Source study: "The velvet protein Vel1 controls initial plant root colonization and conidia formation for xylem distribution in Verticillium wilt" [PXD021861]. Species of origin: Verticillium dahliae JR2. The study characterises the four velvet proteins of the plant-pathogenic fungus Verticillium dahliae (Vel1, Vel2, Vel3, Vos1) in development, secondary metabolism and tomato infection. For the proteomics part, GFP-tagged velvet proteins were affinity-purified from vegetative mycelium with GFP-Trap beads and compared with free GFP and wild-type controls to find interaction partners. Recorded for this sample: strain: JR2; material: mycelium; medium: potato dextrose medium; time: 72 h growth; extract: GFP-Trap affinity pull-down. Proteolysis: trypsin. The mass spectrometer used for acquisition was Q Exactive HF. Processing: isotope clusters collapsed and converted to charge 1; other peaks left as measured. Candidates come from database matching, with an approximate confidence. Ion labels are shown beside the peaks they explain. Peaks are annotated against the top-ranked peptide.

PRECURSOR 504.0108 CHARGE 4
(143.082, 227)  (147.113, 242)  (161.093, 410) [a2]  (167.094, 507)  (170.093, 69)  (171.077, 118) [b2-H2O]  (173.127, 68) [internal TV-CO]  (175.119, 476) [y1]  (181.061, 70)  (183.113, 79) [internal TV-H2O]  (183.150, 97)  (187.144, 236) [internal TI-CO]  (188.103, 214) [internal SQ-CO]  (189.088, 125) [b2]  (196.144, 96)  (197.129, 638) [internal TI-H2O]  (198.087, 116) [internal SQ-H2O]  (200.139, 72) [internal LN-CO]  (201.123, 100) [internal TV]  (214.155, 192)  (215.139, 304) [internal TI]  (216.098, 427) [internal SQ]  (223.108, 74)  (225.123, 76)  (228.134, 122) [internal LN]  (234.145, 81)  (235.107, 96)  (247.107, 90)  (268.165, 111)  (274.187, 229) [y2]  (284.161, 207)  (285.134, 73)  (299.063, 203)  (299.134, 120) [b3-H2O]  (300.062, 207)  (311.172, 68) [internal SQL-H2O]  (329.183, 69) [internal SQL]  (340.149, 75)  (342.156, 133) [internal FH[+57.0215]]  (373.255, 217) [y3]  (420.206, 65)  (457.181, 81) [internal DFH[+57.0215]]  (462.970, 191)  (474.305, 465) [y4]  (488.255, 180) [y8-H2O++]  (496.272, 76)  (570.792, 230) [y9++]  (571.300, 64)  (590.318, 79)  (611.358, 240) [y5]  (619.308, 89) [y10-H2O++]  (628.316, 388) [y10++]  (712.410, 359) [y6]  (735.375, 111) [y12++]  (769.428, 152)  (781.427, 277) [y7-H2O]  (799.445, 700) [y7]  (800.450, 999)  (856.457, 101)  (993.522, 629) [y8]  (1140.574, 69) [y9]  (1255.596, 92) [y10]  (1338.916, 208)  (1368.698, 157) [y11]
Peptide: TSQLNTIDFH[+57.0215]STHTVVR
ID confidence: fair, 75%
Precursor neutral mass: 2012.014 Da